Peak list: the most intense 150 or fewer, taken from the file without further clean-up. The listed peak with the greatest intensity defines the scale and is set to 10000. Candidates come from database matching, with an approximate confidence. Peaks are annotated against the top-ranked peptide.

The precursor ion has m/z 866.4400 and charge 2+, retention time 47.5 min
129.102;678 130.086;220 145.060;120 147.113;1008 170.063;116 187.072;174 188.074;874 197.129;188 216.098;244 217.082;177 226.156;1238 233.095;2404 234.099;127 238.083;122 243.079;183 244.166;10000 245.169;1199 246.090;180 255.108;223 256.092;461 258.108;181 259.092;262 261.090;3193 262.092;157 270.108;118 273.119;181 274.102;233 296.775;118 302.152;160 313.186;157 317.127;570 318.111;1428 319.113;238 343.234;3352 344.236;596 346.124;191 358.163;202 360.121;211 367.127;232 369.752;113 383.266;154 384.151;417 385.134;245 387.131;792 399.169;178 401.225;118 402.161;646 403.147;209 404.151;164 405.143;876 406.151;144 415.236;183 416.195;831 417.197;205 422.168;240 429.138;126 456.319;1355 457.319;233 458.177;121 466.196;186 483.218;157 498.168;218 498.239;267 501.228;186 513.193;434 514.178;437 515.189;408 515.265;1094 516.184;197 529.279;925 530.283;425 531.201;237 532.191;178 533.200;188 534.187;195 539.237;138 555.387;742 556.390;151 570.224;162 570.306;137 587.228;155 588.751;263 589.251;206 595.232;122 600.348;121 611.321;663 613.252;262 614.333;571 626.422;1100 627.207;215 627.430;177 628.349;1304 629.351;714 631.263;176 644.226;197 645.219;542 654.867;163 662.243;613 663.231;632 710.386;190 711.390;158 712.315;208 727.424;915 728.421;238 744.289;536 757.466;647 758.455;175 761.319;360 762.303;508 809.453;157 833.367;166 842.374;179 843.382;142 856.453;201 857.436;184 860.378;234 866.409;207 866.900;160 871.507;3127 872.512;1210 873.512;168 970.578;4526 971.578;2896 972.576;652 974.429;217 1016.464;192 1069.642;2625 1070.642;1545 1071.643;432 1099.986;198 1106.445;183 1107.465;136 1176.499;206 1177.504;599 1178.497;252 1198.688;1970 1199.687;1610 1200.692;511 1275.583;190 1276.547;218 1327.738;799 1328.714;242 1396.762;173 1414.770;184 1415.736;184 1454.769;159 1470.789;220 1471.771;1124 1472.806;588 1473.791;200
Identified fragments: 147.113 y1, 244.166 y2, 343.234 y3, 456.319 y4, 555.387 y5, 626.422 y6, 757.466 y7, 871.507 y8, 970.578 y9, 1069.642 y10, 1198.688 y11, 1327.738 y12, 1414.770 y13, 1471.771 y14, 261.090 b2, 318.111 b3, 405.143 b4, 534.187 b5, 663.231 b6, 762.303 b7, 1106.445 b10, 1177.504 b11, 1276.547 b12, 129.102 y1-H2O, 130.086 y1-NH3, 226.156 y2-H2O, 1396.762 y13-H2O, 1454.769 y14-NH3, 243.079 b2-H2O, 387.131 b4-H2O, 516.184 b5-H2O, 645.219 b6-H2O, 744.289 b7-H2O, 233.095 a2, 857.436 prec-H2O++, 145.060 GS internal, 187.072 EG internal, 197.129 VP internal, 217.082 SQ[Deamidated] internal, 246.090 NM internal, 256.092 EGS-H2O internal, 259.092 Q[Deamidated]E internal, 274.102 EGS internal, 302.152 MAV internal, 313.186 VVN internal, 317.127 NMA internal, 346.124 SQ[Deamidated]E internal, 358.163 Q[Deamidated]EV internal, 383.266 AVIV internal, 403.147 EGSQ[Deamidated] internal, 415.236 MAVI internal, 416.195 VNMA internal, 234.099 a2 isotope, 245.169 y2 isotope, 262.092 b2 isotope, 319.113 b3 isotope, 344.236 y3 isotope, 417.197 VNMA internal isotope, 457.319 y4 isotope, 556.390 y5 isotope, 627.430 y6 isotope, 872.512 y8 isotope, 873.512 y8 2nd isotope, 971.578 y9 isotope, 972.576 y9 2nd isotope, 1070.642 y10 isotope, 1071.643 y10 2nd isotope, 1178.497 b11 isotope, 1199.687 y11 isotope, 1200.692 y11 2nd isotope
Ranking: {"MEGSQ[Deamidated]EVVNMAVIVPK": "55%", "MEGSQEVVNMAVIVPK selected as M+1": "45%"}
Source protein: WD repeat and FYVE domain-containing protein 2 (WDFY2, Q96P53)
Position in protein: 20-35

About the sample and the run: Organism(s): Homo sapiens. Enzyme used for proteolysis: trypsin. Which fragmentation method? HCD.